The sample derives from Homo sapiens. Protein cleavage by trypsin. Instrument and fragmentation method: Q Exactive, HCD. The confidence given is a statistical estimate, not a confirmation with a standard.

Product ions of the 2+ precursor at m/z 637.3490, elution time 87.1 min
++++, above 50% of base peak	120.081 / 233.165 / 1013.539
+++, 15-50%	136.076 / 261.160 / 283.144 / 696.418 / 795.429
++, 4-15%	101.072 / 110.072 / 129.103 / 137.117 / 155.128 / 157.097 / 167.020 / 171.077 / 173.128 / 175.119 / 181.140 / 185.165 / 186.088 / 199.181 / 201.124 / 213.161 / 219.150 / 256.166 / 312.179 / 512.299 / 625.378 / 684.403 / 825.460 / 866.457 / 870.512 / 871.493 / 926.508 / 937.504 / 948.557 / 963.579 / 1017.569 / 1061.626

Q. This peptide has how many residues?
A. It contains 11 residues.

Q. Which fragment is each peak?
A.
* 181.140 = y1 +R(+6.02)
* 312.179 = y2 +M
* 512.299 = y4 +SI
* 625.378 = y5 +I
* 696.418 = y6 +A
* 825.460 = y7 +E
* 926.508 = y8 +T
* 1013.539 = y9 +S
* 261.160 = b2 +FL
* 233.165 = a2
* 173.128 = int(LS-CO)
* 201.124 = int(LS)
* 120.081 = imm. F

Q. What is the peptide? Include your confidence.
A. FLSTEAISIMR(+6.02)
Estimated probability: 0.99
Not ruled out: none

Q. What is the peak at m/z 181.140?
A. The signal at m/z 181.140 is annotated y1: the last residue (R), charge 1+.

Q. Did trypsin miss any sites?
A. No site was missed.